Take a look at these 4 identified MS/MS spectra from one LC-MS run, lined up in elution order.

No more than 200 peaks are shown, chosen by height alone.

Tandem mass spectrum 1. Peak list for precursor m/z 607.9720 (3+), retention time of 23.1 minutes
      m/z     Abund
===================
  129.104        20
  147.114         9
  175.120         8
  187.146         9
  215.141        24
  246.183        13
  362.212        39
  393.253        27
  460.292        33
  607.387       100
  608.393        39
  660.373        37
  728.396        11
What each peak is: y1 175.120, y4 460.292, y6 660.373, b6 728.396
Shortlist: {"KTQEQLASEM(ox)AELTAR": "90%"}
Mods: oxidation on M10

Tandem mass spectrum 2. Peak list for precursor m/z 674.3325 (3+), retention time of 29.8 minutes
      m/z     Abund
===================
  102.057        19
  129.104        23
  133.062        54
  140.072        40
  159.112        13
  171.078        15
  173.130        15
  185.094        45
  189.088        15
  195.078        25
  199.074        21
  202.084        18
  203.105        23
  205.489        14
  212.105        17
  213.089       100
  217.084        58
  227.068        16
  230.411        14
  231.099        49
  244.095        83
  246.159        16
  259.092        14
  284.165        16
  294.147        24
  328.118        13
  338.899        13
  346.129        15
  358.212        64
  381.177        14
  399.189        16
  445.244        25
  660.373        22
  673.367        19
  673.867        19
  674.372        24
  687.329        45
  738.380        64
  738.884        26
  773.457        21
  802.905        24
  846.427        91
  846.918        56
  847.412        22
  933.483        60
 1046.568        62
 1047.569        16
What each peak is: y3 358.212, y4 445.244, y6 660.373, y7 773.457, y8 933.483, y9 1046.568, y13++ 738.380, y14++ 802.905, y15++ 846.427, b2 231.099, y1-H2O 129.104, b2-H2O 213.089, b4-H2O 399.189, a1 102.057, a2 203.105, internal-SP 185.094, internal-SE-CO 189.088, internal-SE-H2O 199.074, internal-SN 202.084, internal-PN 212.105, internal-SE 217.084, internal-EE 259.092, internal-SEE-H2O 328.118, internal-SEE 346.129, y13++ isotope 738.884, y9 isotope 1047.569
Shortlist: {"ETVSEESNVLC(cam)LSKSPNK": "99%"}
Mods: carbamidomethylation on C11

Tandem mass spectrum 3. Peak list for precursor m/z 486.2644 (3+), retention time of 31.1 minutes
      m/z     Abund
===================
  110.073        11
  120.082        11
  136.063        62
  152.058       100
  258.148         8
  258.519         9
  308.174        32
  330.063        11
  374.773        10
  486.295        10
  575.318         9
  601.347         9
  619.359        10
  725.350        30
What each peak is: y6 725.350, y10++ 575.318, b3 308.174, b6 619.359, y2-NH3 258.148, b6-H2O 601.347, immonium H 110.073, immonium F 120.082
Shortlist: {"GIHPTIISESFQK": "90%"}
Mods: none

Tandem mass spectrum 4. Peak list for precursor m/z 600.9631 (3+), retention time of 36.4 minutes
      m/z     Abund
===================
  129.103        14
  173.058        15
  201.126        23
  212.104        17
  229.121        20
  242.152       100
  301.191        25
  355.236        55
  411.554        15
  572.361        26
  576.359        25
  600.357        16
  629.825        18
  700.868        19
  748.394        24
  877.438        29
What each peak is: y3 301.191, y5 576.359, y7 748.394, y8 877.438, y12++ 629.825, y14++ 700.868, b2 173.058, y1-H2O 129.103
Shortlist: {"GDLDAAGPNLEGDFKGPK": "90%"}
Mods: none

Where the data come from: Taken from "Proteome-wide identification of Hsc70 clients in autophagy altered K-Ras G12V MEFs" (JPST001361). The sample comes from Mus musculus. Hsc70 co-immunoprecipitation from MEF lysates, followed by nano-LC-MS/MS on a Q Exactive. Conditions of this sample: strain: mouse embryonic fibroblasts, K-Ras G12V; material: cells; extract: Hsc70 co-immunoprecipitation. The protein sample was treated with trypsin for digestion. The peptides were measured on Q Exactive.